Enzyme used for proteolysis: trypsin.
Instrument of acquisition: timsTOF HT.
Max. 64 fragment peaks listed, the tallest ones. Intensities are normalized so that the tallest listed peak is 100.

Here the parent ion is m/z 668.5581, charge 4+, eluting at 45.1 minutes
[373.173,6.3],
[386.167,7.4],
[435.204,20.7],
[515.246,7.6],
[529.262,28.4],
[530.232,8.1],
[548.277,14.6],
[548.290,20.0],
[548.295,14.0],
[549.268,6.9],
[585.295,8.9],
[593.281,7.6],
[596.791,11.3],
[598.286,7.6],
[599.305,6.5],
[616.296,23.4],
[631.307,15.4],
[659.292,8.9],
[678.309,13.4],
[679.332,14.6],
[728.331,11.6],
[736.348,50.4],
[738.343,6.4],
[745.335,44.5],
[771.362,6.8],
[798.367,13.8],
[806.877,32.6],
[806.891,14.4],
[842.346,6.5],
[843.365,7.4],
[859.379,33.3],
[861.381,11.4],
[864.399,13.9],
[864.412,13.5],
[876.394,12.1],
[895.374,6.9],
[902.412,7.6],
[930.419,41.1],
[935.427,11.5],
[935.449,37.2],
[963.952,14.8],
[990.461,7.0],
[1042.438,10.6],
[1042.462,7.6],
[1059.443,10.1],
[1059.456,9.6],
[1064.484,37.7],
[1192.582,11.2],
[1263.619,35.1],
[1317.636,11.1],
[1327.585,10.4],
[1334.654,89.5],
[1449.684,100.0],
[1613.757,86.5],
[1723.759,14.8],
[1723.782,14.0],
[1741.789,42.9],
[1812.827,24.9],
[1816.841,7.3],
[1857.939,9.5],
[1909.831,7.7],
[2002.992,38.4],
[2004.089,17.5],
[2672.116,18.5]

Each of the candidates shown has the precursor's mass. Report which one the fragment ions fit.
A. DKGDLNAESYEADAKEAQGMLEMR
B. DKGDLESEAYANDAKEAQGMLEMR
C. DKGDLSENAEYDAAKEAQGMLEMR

(C)
Matching the b and y ions to the spectrum gives 14 for A, 14 for B and 24 for C.

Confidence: 99%
Annotated peaks: {"373.173": "b7++", "386.167": "int(EAQG)", "435.204": "y3", "529.262": "b5", "530.232": "b10++", "548.290": "y4", "596.791": "y10++", "598.286": "b6-H2O", "616.296": "b6", "679.332": "y5", "736.348": "y6", "745.335": "b7", "798.367": "y14-NH3++", "806.877": "y14++", "842.346": "b8-NH3", "859.379": "b8", "864.412": "y7", "930.419": "b9", "935.449": "y8", "963.952": "y17++", "1042.438": "b10-NH3", "1059.456": "b10", "1064.484": "y9", "1192.582": "y10", "1263.619": "y11", "1317.636": "y12-NH3", "1334.654": "y12", "1449.684": "y13", "1723.782": "y15-H2O", "1741.789": "y15", "1812.827": "y16", "1909.831": "y17-NH3"}